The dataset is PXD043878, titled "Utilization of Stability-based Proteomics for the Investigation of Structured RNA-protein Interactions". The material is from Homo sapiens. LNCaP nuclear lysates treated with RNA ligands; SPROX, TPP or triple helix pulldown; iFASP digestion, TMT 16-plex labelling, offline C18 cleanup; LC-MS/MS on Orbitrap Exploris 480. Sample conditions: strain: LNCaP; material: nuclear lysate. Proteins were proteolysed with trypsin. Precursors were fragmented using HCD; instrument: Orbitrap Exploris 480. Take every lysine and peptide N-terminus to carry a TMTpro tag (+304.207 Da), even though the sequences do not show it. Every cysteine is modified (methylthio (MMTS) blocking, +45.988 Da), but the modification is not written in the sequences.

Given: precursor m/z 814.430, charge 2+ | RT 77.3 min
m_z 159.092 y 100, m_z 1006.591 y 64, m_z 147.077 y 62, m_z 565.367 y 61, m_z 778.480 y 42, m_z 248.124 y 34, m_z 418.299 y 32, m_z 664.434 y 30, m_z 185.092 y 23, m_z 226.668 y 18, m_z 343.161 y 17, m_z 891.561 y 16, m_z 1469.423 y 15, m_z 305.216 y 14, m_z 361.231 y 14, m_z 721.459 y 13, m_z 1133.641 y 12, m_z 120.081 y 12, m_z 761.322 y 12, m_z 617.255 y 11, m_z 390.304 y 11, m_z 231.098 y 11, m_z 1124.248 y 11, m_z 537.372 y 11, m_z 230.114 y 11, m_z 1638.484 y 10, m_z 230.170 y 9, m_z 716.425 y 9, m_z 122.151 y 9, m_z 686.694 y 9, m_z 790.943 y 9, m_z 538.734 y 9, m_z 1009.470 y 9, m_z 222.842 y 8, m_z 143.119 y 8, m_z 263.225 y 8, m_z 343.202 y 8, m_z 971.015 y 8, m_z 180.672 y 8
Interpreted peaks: 120.081 F immonium | 147.077 y1 | 159.092 W immonium | 230.114 y2-H2O | 231.098 y2-NH3 | 248.124 y2 | 305.216 intact tag | 343.161 int(GGLD) | 390.304 a1 | 418.299 b1 | 537.372 a2 | 565.367 b2 | 664.434 b3 | 721.459 b4 | 778.480 b5 | 891.561 b6 | 1006.591 b7
First choice: LFVGGLDWSTTQ (high)
Intensity explained: 69%; Bond coverage: 9 of 11; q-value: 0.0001; From protein: DAZ-associated protein 1 (DAZAP1, Q96EP5); Measured neutral mass: 1626.845 Da